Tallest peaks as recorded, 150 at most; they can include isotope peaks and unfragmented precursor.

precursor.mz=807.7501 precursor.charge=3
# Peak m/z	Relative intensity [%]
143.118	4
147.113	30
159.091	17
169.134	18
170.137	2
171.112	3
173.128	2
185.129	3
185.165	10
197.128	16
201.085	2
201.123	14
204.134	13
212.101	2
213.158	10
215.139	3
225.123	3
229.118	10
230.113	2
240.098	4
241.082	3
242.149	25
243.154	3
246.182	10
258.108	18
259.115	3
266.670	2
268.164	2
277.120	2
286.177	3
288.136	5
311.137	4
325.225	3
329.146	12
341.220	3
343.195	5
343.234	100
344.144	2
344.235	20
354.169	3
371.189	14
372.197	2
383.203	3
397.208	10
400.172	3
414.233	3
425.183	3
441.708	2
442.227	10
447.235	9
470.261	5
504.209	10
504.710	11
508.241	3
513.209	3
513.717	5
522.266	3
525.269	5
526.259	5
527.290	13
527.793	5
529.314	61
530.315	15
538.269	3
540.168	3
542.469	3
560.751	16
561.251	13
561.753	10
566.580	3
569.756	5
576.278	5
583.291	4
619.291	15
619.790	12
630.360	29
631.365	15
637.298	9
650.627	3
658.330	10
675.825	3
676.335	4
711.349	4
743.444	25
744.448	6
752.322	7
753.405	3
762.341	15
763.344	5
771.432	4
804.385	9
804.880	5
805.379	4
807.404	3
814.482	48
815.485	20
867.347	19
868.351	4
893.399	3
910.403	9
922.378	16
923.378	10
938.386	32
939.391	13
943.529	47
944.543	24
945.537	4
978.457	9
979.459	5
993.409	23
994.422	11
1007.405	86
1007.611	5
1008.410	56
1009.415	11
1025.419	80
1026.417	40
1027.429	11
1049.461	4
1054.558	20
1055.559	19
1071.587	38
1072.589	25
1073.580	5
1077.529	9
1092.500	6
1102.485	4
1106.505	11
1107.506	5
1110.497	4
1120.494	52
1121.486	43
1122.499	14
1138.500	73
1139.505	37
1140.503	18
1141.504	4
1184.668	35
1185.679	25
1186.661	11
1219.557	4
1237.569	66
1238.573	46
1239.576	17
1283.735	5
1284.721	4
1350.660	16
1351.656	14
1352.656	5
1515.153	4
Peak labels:
| m/z | ion |
|---|---|
| 343.234 | y3 |
| 1007.405 | b10-18 |
| 1025.419 | b10 |
| 1138.500 | b11 |
| 1237.569 | b12 |
| 529.314 | y4 |
| 1008.410 | b10-18 M+1 |
| 1120.494 | b11-18 |
| 814.482 | y7 |
| 943.529 | y8 |
| 1238.573 | b12 M+1 |
| 1026.417 | b10 M+1 |
| 1071.587 | y9 |
| 1139.505 | b11 M+1 |
| 1184.668 | y10 |
| 938.386 | b9 |
| 147.113 | y1 |
| 630.360 | y5 |
| 1185.679 | y10 M+1 |
| 1072.589 | y9 M+1 |
| 242.149 | internal LQ |
| 743.444 | y6 |
| 1054.558 | y9-17 |
| 815.485 | y7 M+1 |
| 344.235 | y3 M+1 |
| 1055.559 | y9-17 M+1 |
| 867.347 | b8 |
| 258.108 | internal QE |
| 1140.503 | b11 M+2 |
| 169.134 | internal PV-28 |
| 159.091 | immonium W |
| 1239.576 | b12 M+2 |
| 197.128 | internal PV |
| 1350.660 | b13 |
| 560.751 | b11-18^2+ |
| 530.315 | y4 M+1 |
| 619.291 | b12^2+ |
| 631.365 | y5 M+1 |
| 1351.656 | b13 M+1 |
| 201.123 | a2 |
| 939.391 | b9 M+1 |
| 527.290 | y9-18^2+ |
| 561.251 | b11-18^2+ M+1 |
| 329.146 | internal QEA |
| 619.790 | b12^2+ M+1 |
| 1027.429 | b10 M+2 |
| 1009.415 | b10-18 M+2 |
| 504.710 | b10-18^2+ M+1 |
| 561.753 | b11-18^2+ M+2 |
| 185.165 | internal LV-28 |
| 229.118 | b2 |
| 442.227 | internal LQEA |
| 504.209 | b10-18^2+ |
| 246.182 | y2 |
| 213.158 | internal LV |
| 804.385 | b15^2+ |
| 637.298 | b6 |
| 752.322 | b7 |
| 744.448 | y6 M+1 |
| 804.880 | b15^2+ M+1 |
| 1352.656 | b13 M+2 |
| 527.793 | y9-18^2+ M+1 |
| 1283.735 | y11 |
| 569.756 | b11^2+ |
| 470.261 | internal VLQE |
| 288.136 | internal TW |
| 240.098 | internal QE-18 |
| 311.137 | internal QEA-18 |
| 1219.557 | b12-18 |
| 1141.504 | b11 M+3 |
| 805.379 | b15^2+ M+2 |
| 868.351 | b8 M+1 |
| 513.209 | b10^2+ |
| 243.154 | internal LQ M+1 |
| 675.825 | b13^2+ |
| 215.139 | internal LT |
| 286.177 | internal ALT |
| 522.266 | b5 |
| 185.129 | internal AL |
| 325.225 | y3-18 |
| 341.220 | internal VLQ |
| 230.113 | internal QE-28 |
| 268.164 | internal ALT-18 |
| 170.137 | internal PV-28 M+1 |
Shortlist:
  DLVGHDDDASLVLQEALTWPVK [99%]
Chemical formula: C108H169N27O36
Calculated mass: 2420.2224 Da
Error: +2.5 ppm
Source protein: Ribosomal RNA small subunit methyltransferase J (rsmJ, Q6MQB7)
Residues: 197-218
Observed mass: 2420.228 Da
Residues whose order the peaks leave open: D1-L2, V3-H5

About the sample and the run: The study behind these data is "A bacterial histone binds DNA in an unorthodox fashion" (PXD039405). The digest was prepared with trypsin. Dissociation method: HCD.